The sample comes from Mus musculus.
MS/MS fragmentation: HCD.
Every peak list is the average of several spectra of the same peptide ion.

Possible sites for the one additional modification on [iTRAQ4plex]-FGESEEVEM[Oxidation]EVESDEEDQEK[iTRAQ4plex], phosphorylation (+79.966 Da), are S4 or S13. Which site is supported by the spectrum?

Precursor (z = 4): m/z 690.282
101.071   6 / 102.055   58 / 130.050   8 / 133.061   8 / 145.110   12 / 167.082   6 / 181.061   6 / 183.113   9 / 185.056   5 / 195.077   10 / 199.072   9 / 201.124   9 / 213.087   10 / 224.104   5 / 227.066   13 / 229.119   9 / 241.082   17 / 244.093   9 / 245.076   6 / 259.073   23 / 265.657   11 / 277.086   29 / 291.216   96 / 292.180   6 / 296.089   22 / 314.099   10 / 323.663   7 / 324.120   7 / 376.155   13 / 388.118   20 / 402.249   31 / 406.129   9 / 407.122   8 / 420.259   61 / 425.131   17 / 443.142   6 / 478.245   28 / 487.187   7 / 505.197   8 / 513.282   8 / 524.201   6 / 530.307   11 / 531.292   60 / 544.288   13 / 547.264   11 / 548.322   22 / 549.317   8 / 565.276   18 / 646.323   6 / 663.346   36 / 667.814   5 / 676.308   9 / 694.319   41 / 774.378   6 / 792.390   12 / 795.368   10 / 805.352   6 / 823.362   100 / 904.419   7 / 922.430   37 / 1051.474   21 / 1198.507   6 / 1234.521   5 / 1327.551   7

The site that agrees with b5 at 694.319, b6 at 823.362 and b7 at 922.430 is S13 and not S4. S13 bears the modification, and the peptide is [iTRAQ4plex]-FGESEEVEM[Oxidation]EVES[Phospho]DEEDQEK[iTRAQ4plex].

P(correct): 0.99
Assignments:
mz,ion
101.071,Imm-Q
102.055,Imm-E
145.110,intact tag
201.124,int(EV-CO)
227.066,int(DE-H2O)
229.119,int(EV)
244.093,int(DQ)
245.076,int(DE)
259.073,int(EM[Oxidation]-H2O)
265.657,y3-H2O²⁺
277.086,int(EM[Oxidation])
291.216,y1
292.180,b1
323.663,y4-NH3²⁺
376.155,int(VEM[Oxidation])
388.118,int(EM[Oxidation]E-H2O)
402.249,y2-H2O
406.129,int(EM[Oxidation]E)
420.259,y2
478.245,b3
505.197,int(EVEM[Oxidation])
530.307,y3-H2O
531.292,y3-NH3
547.264,b4-H2O
548.322,y3
549.317,y3+i
565.276,b4
646.323,y4-NH3
663.346,y4
676.308,b5-H2O
694.319,b5
774.378,y5-H2O
792.390,y5
795.368,a6
805.352,b6-H2O
823.362,b6
904.419,b7-H2O
922.430,b7
1051.474,b8
1198.507,b9
1234.521,y9-H3PO4
1327.551,b10